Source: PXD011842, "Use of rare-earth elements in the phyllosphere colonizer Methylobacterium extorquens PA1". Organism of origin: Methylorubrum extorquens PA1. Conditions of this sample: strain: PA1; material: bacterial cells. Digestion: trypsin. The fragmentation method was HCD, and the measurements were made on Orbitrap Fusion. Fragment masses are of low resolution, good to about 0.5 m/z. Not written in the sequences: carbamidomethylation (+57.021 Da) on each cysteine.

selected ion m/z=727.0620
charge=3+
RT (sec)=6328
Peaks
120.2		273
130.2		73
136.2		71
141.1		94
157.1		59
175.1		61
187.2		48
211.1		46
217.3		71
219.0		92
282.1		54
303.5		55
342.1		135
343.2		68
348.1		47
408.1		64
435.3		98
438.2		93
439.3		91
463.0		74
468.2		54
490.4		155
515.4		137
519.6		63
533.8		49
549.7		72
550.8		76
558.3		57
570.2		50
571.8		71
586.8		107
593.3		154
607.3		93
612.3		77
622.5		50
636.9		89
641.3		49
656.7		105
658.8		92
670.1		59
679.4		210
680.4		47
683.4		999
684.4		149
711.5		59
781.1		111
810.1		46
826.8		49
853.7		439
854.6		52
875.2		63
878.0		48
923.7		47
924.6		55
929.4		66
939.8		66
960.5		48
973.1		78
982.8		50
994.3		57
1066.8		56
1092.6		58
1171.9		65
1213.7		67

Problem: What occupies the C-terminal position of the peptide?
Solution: The residue is arginine (R).

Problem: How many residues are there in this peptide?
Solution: 21 amino acid residues.

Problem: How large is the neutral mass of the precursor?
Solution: It is 2178.164 Da, since (m/z − 1.00728) × 3 gives that value.

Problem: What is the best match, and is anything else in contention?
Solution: AYGDGFRDLFAIGLPALVGAR
Confidence: high

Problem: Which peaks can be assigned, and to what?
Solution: Imm-F 120.2; Imm-Y 136.2; y1 175.1; b2-18 217.3; y5 515.4; y11^2 519.6; b6-18 or y12^2 593.3; b11^2 607.3; y7 683.4; y7 iso1 684.4; y9 853.7; y9 iso1 854.6; y19^2 973.1; b11 1213.7